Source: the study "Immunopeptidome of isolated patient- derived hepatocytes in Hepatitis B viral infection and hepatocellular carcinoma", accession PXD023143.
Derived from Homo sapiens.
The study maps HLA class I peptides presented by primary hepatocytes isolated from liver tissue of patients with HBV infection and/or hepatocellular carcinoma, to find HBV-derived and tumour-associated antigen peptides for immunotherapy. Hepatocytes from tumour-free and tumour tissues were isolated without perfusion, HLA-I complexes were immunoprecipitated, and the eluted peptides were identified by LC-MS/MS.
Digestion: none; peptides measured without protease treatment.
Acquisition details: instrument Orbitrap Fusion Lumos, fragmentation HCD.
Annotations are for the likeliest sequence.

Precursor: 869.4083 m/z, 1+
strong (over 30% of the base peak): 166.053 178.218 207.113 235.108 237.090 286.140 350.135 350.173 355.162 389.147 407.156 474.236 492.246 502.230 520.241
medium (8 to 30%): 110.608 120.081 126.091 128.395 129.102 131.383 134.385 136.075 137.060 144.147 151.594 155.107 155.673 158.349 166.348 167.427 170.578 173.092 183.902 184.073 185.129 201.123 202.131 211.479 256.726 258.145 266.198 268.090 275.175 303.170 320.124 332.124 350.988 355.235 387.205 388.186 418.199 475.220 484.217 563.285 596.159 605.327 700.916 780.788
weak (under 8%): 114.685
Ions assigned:
166.053: y1 +M[Oxidation]
237.090: y2 +A
350.173: y3 +I
235.108: b2 +SF
350.135: b3 +D
407.156: b4 +G
520.241: b5 +I
173.092: y2-64
389.147: b4-18
502.230: b5-18
207.113: a2
492.246: a5
185.129: internal IA
286.140: internal DGI
320.124: internal FDG
355.235: internal GIIA
120.081: imm. F
Putative IDs:
- SFDGIIAM[Oxidation] (99%)
PTMs: oxidation on M8
Formula: C38H60N8O13S
Precursor mass error: +1.1 ppm
Explained intensity: 54%
Protein match: Transcription elongation factor SPT4 (SUPT4H1, P63272)
Residues: 56-63
Taxon: Homo sapiens
Observed mass: 868.401 Da
Order not fixed by the main ion series: S1-F2